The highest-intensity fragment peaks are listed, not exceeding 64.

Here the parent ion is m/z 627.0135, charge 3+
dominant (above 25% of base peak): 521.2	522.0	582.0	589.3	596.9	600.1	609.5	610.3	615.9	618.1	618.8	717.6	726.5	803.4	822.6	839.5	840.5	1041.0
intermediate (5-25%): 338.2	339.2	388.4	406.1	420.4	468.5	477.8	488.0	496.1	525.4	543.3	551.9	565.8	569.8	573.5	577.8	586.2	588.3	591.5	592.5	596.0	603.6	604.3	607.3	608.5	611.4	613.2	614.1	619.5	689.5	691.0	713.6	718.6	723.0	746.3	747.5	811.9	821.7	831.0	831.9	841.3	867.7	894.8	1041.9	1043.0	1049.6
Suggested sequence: AEFTNYIPLLSEILQK (highly likely)
Monoisotopic mass: 1878.0139 Da; Explained intensity: 27%; Bond coverage: 6 of 15; Neutral mass: 1878.019 Da; Stretches of unproven order: A1-Y6, P8-L9, S11-I13, Q15-K16
Ions assigned: y3 (388.4), y9^2 (521.2), b9^2 (525.4), y10^2 (577.8), b10^2 (582.0), y6 (717.6), y6 M+1 (718.6), b6 (726.5), b14^2 (803.4), b7-17 (822.6), b7 (839.5), y9 (1041.0), y9 M+1 (1041.9), b9 (1049.6)

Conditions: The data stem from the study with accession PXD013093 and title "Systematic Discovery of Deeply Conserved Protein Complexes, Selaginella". Sampled organism(s): Selaginella moellendorffii. Proteins were proteolysed with trypsin. The mass spectrometer used for acquisition was Orbitrap Fusion Lumos. The fragment scans are low resolution (about ±0.5 m/z).